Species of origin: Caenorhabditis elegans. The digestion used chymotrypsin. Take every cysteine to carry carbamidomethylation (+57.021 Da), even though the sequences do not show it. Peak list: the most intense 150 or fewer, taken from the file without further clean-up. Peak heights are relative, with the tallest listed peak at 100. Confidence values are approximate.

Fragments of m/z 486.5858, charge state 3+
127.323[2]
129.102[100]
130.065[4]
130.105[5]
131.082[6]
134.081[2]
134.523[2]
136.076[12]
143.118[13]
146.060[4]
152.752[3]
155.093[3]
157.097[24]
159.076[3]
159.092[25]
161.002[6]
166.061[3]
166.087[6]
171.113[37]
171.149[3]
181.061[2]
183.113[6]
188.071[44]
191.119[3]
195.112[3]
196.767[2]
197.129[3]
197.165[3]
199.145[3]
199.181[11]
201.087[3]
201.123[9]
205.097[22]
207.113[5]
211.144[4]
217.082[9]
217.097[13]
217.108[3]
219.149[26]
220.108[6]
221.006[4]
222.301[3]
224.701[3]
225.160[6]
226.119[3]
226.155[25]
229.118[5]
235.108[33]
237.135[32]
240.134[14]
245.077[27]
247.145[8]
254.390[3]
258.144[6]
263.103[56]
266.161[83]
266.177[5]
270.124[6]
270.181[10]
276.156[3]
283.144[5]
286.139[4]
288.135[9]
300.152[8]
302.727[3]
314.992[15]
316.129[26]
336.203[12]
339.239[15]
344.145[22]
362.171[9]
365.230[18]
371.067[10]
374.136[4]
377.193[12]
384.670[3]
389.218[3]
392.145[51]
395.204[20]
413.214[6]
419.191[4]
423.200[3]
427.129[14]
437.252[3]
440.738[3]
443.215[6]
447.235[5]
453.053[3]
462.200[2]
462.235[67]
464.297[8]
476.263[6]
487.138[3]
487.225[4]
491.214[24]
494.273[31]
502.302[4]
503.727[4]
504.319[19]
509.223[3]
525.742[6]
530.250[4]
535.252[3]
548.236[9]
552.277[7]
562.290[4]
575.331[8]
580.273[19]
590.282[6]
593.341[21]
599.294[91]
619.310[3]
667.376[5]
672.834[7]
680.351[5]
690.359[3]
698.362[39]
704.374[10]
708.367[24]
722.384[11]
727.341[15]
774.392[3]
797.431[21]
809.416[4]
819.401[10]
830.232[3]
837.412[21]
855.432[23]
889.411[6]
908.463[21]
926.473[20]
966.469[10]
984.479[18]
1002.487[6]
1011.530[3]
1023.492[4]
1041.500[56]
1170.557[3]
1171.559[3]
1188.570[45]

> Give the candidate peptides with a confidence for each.
#1 LGVFDEVVHKEW (prob. 0.99)

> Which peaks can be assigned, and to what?
205.097 (y1 +W) | 462.235 (y3 +KE) | 599.294 (y4 +H) | 300.152 (y4 2+) | 698.362 (y5 +V) | 797.431 (y6 +V) | 926.473 (y7 +E) | 1041.500 (y8 +D) | 1188.570 (y9 +F) | 672.834 (y11 2+ +GV) | 171.113 (b2 +LG) | 270.181 (b3 +V) | 316.129 (y2-H2O) | 680.351 (y5-H2O) | 908.463 (y7-H2O) | 1023.492 (y8-H2O) | 1170.557 (y9-H2O) | 143.118 (a2) | 336.203 (internal VVH) | 344.145 (internal DEV) | 362.171 (internal VFD) | 365.230 (internal VHK) | 374.136 (internal FDE-H2O) | 377.193 (internal HKE-H2O) | 392.145 (internal FDE) | 395.204 (internal HKE) | 419.191 (internal GVFD) | 443.215 (internal DEVV) | 464.297 (internal VVHK) | 491.214 (internal VFDE) | 494.273 (internal VHKE) | 159.092 (Imm-W) | 1171.559 (y9-H2O isotope)